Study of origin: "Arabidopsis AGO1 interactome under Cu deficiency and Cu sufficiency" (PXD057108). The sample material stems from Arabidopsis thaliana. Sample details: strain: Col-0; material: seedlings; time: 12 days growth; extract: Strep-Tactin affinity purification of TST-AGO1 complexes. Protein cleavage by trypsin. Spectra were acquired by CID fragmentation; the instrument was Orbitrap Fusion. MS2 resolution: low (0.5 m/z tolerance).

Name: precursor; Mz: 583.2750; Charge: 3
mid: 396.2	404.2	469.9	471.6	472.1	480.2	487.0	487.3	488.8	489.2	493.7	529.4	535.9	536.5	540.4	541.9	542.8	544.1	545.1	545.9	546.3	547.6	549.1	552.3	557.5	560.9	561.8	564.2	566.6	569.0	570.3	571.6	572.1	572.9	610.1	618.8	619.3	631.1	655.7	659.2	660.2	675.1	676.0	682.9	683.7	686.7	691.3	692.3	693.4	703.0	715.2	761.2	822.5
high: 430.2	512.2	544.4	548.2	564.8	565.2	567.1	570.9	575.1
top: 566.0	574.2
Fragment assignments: y4 at 430.2 | y5 +G at 487.3 | y6 +G at 544.4 | y7 +F at 691.3 | y10++ +GID at 488.8 | y11++ +Y at 570.3 | y13++ +FP at 692.3 | b4 at 512.2 | b9++ at 529.4
Ranking:
1) SNYFPYGIDFGGPTGR (90%)
Chemical formula: C81H110N20O24
Mass error: +1.7 ppm
Matched intensity: 13%
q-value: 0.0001
Measured neutral mass: 1746.803 Da
Order not fixed by the main ion series: S1-Y3, G7-D9, P13-R16